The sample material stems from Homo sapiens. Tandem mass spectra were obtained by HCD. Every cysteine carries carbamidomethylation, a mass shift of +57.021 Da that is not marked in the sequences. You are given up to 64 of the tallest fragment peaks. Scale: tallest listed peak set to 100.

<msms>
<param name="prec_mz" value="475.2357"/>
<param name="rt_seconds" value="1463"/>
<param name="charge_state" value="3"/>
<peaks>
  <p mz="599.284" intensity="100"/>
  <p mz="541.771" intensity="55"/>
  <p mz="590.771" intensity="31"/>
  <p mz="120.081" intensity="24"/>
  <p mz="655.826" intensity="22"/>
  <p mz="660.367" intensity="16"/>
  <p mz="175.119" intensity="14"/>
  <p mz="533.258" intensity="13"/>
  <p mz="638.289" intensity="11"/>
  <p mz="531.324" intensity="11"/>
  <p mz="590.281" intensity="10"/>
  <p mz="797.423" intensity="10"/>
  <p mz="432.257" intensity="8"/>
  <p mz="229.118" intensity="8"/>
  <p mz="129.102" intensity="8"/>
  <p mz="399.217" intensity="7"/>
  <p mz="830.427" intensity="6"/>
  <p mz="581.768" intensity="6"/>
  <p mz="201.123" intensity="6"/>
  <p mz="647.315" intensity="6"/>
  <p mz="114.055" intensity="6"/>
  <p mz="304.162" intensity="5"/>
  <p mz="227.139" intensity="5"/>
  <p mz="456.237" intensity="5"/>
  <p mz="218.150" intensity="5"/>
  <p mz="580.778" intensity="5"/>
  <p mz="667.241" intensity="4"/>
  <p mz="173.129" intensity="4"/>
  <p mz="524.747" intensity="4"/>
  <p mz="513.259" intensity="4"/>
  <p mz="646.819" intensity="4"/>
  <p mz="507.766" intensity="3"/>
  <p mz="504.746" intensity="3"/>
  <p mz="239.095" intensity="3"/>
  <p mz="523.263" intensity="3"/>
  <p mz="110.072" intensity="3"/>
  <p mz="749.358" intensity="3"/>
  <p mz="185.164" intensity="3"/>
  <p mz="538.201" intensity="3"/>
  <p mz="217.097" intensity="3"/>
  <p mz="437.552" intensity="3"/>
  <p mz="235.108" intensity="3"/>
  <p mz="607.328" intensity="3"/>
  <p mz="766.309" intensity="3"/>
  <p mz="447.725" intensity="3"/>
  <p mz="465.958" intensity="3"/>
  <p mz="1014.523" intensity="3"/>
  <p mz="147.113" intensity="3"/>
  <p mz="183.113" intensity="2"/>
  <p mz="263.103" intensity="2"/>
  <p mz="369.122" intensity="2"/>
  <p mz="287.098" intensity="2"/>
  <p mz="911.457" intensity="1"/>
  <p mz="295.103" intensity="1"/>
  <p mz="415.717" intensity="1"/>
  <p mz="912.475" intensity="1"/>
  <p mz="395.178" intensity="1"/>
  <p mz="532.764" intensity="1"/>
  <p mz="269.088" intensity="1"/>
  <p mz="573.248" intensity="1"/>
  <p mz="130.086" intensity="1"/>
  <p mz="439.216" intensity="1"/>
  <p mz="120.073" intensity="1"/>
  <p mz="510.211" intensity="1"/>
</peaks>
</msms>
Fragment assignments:
ion	m/z
y1	175.12
y2	304.16
y3	432.26
y4	531.32
y5	660.37
y6	797.42
y6++	399.22
y7++	456.24
y8++	513.26
y9++	541.77
y10++	599.28
y11++	655.83
y11+++	437.55
b1	114.06
b2	227.14
y7-NH3++	447.73
y8-NH3++	504.75
y9-H2O++	532.76
y9-NH3++	533.26
y10-H2O++	590.28
y10-NH3++	590.77
y11-H2O++	646.82
y11-NH3++	647.32
int(ID-CO)	201.12
int(ID)	229.12
int(DGN)	287.10
immonium H	110.07
Candidate: (+42.01)-AIDGNNHEVKER - 0.99
Mass error: +0.1 ppm | Intensity explained: 72% | Species: Homo sapiens | Precursor neutral mass: 1422.685 Da | Residues the ladder does not order: none